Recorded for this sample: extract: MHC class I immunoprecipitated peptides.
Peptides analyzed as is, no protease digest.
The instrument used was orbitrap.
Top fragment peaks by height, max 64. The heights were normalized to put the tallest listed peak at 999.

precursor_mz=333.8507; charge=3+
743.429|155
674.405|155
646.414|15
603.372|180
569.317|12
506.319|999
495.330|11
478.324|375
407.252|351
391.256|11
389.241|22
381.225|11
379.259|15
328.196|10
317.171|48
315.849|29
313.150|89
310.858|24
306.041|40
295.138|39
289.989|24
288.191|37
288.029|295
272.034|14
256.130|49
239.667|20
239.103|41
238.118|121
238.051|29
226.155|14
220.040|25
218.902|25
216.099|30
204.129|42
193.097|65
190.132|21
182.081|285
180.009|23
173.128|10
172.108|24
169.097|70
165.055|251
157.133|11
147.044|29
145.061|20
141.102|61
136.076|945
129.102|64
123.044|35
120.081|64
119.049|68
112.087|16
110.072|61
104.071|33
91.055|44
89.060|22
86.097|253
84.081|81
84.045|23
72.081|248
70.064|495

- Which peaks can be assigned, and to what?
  [(182.081, "y1+"), (239.103, "y2+"), (407.252, "b3+"), (204.129, "b3++"), (506.319, "b4+"), (603.372, "b5+"), (674.405, "b6+"), (381.225, "b7++"), (389.241, "b3-H2O+"), (743.429, "b7-H2O+"), (379.259, "a3+"), (478.324, "a4+"), (646.414, "a6+"), (141.102, "internal PA-CO"), (145.061, "internal SG"), (169.097, "internal PA"), (216.099, "internal ASG"), (238.118, "internal PAS-H2O"), (256.130, "internal PAS"), (313.150, "internal PASG"), (70.064, "Imm-P"), (72.081, "Imm-V"), (86.097, "Imm-L/I"), (110.072, "Imm-H"), (112.087, "Imm-R-NH3"), (136.076, "Imm-Y")]

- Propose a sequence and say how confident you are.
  {"RIHVPASGY": "99%"}